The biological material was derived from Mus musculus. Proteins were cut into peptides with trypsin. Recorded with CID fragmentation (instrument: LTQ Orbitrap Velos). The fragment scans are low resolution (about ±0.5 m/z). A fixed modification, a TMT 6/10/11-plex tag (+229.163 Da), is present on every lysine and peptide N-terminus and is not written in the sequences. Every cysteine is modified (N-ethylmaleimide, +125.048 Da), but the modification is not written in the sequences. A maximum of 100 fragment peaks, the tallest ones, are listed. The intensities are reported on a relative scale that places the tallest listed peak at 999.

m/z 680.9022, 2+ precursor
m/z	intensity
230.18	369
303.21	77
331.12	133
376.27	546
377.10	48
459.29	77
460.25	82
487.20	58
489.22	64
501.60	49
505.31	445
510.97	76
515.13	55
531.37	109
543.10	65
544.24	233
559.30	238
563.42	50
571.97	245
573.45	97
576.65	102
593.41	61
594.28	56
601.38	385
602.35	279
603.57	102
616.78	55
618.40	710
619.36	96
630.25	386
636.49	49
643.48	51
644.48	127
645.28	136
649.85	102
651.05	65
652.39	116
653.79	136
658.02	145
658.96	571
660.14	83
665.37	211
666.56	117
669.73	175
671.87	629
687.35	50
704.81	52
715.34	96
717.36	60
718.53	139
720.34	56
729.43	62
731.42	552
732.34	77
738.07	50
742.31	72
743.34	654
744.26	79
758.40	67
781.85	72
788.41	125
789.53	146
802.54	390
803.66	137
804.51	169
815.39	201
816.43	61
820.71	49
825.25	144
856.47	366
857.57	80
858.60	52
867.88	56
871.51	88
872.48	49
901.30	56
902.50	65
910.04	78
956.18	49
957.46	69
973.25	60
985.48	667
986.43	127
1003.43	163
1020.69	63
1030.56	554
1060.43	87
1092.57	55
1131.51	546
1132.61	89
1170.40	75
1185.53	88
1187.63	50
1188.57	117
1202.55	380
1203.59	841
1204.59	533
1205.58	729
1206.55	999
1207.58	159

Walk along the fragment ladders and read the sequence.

Given a precursor m/z of 680.9022 and a charge of 2+, the neutral mass equals 1359.790 Da.

y series, read from the C-terminus, beginning at water plus a proton (19.018):
y1 376.27: +357.25 = K(+229.16)
y2 505.31: +129.04 = E
y3 618.40: +113.09 = L/I
y4 731.42: +113.02 = L/I
y5 802.54: +71.12 = A
y6 1030.56: +228.02 = C(+125.05)
MH+ exceeds the last y ion by 330.24, corresponding to T with the terminal +229.16

The b series goes from the N-terminus, and its starting value is a proton (1.007):
b1 331.12: +330.11 = T with the terminal +229.16
b2 559.30: +228.18 = C(+125.05)
b3 630.25: +70.95 = A
b4 743.34: +113.09 = L/I
b5 856.47: +113.13 = L/I
b6 985.48: +129.01 = E
Step from the last b ion to MH+ less water: 357.31 = K(+229.16)

The spectrum is assigned to TCALLEK, calculated mass 1359.784 Da. Telling L from I takes more than these masses.

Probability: 0.99
Annotation: 303.21 (a1) | 331.12 (b1) | 376.27 (y1) | 377.10 (y1 isotope) | 487.20 (y2-H2O) | 505.31 (y2) | 531.37 (a2) | 559.30 (b2) | 601.38 (y3-NH3) | 618.40 (y3) | 619.36 (y3 isotope) | 630.25 (b3) | 671.87 (parent-H2O²⁺) | 731.42 (y4) | 732.34 (y4 isotope) | 743.34 (b4) | 744.26 (b4 isotope) | 802.54 (y5) | 803.66 (y5 isotope) | 856.47 (b5) | 857.57 (b5 isotope) | 985.48 (b6) | 986.43 (b6 isotope) | 1030.56 (y6)